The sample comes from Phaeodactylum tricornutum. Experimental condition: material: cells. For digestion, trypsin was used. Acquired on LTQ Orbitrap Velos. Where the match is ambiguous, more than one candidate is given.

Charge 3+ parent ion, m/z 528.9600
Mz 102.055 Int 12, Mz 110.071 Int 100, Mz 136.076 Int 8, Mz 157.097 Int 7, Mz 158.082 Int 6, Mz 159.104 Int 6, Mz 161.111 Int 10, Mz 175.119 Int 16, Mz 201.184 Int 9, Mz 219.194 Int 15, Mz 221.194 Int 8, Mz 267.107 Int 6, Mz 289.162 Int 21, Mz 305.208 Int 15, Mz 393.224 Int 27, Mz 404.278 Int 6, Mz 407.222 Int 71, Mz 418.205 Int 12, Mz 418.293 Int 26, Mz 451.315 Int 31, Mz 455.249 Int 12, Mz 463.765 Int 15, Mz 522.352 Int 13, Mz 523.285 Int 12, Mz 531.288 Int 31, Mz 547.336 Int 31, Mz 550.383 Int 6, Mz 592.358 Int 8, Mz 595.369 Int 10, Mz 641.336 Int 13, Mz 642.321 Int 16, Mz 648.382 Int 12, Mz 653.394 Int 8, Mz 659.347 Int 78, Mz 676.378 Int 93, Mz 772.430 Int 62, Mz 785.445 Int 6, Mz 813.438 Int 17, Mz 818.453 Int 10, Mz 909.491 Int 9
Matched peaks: 110.07 [imm H]; 676.38 [b3+]; 659.35 [y5+]; 407.22 [b4++]; 772.43 [y6+]; 547.34 [b2+]; 531.29 [y4+]; 418.29 [b1+]; 289.16 [y2+]; 813.44 [b4+]; 642.32 [y5-NH3+]; 175.12 [y1+]; 463.77 [b5++]; 641.34 [y5-H2O+]; 648.38 [a3+]; 418.21 [y3+]; 455.25 [y7++]; 523.29 [precursor-NH3+++]; 102.06 [imm E]; 909.49 [y7+]; 785.45 [a4+]; 267.11 [int. EH]
Candidate sequences:
  (+304.21)-LEEHLQLENR - 99%
Modifications: an iTRAQ 8-plex tag on the N-terminus; Elemental formula: C61[13C]7H113N20[15N]O22; Mass error: +0.5 ppm; Matched intensity: 77%; Taxon: Phaeodactylum tricornutum; Residues whose order the peaks leave open: none